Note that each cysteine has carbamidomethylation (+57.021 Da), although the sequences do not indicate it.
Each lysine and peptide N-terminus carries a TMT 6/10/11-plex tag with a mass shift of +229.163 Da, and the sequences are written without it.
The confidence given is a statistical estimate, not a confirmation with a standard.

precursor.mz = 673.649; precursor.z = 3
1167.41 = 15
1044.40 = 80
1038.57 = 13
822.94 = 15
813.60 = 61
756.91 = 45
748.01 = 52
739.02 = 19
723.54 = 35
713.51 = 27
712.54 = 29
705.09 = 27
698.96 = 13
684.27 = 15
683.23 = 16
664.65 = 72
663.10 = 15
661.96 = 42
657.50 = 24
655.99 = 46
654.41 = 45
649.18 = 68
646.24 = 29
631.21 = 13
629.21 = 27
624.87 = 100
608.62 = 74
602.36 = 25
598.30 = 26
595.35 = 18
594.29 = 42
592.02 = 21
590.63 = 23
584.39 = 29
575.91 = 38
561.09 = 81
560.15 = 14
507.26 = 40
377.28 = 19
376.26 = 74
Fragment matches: 376.26 (y1+ +K) | 507.26 (y2+ +M) | 594.29 (y3+ +S) | 723.54 (y4+ +E) | 1038.57 (b7+) | 1167.41 (b8+ +E) | 584.39 (b8++) | 649.18 (b9++ +E) | 756.91 (b11++ +ES) | 654.41 (b4-H3PO4+) | 664.65 (b10-H3PO4++) | 748.01 (b11-H2O++) | 813.60 (b12-H2O++) | 377.28 (y1+ isotope) | 595.35 (y3+ isotope)
Assignment: LES(ph)IDGNEEESMK, probability 0.99
Mods: phosphorylation on S3; Monoisotopic mass: 2017.9321 Da; Intensity explained: 43%; Cleavages seen: 6 of 12; Protein: Gem-associated protein 5 (GEMIN5, Q8TEQ6); Residues: 755-767; Protein's organism: Homo sapiens; Precursor neutral mass: 2017.925 Da

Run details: The origin of the sample is Homo sapiens. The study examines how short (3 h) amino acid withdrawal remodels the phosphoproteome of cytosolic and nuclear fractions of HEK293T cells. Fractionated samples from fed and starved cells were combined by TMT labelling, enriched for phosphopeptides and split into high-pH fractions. Nuclear/cytosolic fractionation; LysC/trypsin digestion, TMT labelling and pooling, Fe-NTA phosphopeptide enrichment, high-pH reversed-phase fractionation (6 fractions); nanoLC on Accucore150 C18, Orbitrap Fusion Lumos, SPS-MS3 TMT. Protease used: trypsin. The spectra come from Orbitrap Fusion Lumos, and fragmentation was by CID. Fragments were measured at unit resolution, so match them within 0.5 m/z.